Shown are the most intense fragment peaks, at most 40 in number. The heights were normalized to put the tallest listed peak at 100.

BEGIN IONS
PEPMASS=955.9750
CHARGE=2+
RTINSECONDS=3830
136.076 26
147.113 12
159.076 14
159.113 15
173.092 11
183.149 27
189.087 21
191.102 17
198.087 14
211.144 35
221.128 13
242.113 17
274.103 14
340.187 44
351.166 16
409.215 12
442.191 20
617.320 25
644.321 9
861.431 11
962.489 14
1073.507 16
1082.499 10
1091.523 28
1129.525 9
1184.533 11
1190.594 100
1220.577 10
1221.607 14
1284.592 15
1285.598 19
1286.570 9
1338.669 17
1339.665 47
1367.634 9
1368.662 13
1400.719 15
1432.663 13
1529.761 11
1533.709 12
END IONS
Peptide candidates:
* SVSE[Carbamidomethyl]LPIMHQDWLNGK, probability 20%
* [Carbamidomethyl]-SVSELPIMHQDWLNGK, probability 15%
Positional isomers that this scan does not fully resolve.
Annotation (top candidate): 442.191 = b4-H2O, 1338.669 = y11, 159.113 = a2, 147.113 = y1

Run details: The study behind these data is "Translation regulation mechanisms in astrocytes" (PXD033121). Material from Mus musculus was analysed. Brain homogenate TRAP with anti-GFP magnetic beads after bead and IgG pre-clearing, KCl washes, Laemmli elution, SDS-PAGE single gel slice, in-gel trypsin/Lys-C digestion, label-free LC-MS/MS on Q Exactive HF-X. Protein cleavage by trypsin. The method of fragmentation was HCD.